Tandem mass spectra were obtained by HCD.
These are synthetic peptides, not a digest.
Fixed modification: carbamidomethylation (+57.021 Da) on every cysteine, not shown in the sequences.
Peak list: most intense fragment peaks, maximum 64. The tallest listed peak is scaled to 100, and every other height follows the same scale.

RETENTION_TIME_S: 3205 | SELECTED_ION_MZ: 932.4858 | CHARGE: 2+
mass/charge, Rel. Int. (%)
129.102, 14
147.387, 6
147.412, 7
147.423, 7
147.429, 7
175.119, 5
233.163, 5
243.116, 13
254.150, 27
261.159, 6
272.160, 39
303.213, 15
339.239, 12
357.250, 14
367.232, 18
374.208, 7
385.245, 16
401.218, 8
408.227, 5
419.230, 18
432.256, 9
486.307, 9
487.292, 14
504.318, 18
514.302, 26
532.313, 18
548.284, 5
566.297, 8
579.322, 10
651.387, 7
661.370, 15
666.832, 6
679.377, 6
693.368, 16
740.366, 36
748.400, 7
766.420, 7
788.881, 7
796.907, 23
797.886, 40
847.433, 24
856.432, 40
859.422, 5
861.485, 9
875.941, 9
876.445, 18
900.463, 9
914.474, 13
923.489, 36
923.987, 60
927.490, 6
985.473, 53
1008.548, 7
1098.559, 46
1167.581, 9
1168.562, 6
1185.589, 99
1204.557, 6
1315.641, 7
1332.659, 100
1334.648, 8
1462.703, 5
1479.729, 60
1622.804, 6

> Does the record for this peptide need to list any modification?
No.

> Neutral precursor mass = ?
Taking the proton mass 1.00728 off the m/z and then multiplying by 2 gives 1862.957 Da.

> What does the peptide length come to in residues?
The peptide has 15 residues.

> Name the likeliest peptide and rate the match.
LGTLFFSLEYNFERK (secure)

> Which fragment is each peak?
* 129.10 = y1-18
* 233.16 = int. LF-28
* 254.15 = b3-18
* 261.16 = int. LF
* 272.16 = b3
* 303.21 = y2
* 357.25 = a4
* 367.23 = b4-18
* 385.25 = b4
* 408.23 = int. LFF
* 419.23 = int. GTLF
* 432.26 = y3
* 504.32 = a5
* 514.30 = b5-18
* 532.31 = b5
* 579.32 = y4
* 651.39 = a6
* 661.37 = b6-18
* 666.83 = y10^2
* 679.38 = b6
* 693.37 = y5
* 740.37 = y11^2
* 748.40 = b7-18
* 766.42 = b7
* 796.91 = y12^2
* 847.43 = y13^2
* 856.43 = y6
* 861.49 = b8-18
* 875.94 = y14^2
* 876.45 = y14^2 isotope
* 923.49 = precursor-18^2
* 923.99 = precursor-18^2 isotope
* 985.47 = y7
* 1008.55 = b9
* 1098.56 = y8
* 1167.58 = y9-18
* 1168.56 = y9-17
* 1185.59 = y9
* 1315.64 = y10-17
* 1332.66 = y10
* 1462.70 = y11-17
* 1479.73 = y11